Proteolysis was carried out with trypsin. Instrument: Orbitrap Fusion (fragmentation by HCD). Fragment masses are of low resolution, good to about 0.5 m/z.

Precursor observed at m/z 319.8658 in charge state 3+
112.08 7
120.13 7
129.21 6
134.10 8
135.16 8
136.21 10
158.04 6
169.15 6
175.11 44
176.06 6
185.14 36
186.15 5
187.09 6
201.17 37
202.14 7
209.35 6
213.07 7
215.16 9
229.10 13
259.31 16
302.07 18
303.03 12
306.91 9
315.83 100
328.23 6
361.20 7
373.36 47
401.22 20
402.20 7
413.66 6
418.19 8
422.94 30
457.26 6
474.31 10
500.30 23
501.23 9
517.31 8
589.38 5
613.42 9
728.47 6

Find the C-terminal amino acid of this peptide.
Arginine [R].

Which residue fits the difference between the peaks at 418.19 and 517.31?
The gap comes to 99.12. The residue that fits is valine (V), residue mass 99.07.

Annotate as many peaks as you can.
175.11 (y1 +R); 418.19 (y3 +SR); 517.31 (y4 +V); 259.31 (y4^2+); 315.83 (y5^2+ +L); 373.36 (y6^2+ +D); 422.94 (y7^2+ +V); 213.07 (b2 +IV); 328.23 (b3 +D); 158.04 (y1-17); 401.22 (y3-17); 500.30 (y4-17); 613.42 (y5-17); 306.91 (y5-18^2+); 185.14 (a2); 402.20 (y3-17 M+1); 501.23 (y4-17 M+1)

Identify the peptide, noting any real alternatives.
IVDLVSRR, 99%

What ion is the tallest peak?
The m/z 315.83 peak is y5^2+, meaning the last 5 residues (LVSRR), charge 2+.

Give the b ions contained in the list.
b2 and b3.

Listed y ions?
y1, y3, y4, y5, y6 and y7.

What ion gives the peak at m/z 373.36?
m/z 373.36 = y6^2+; the last 6 residues (DLVSRR), charge 2+.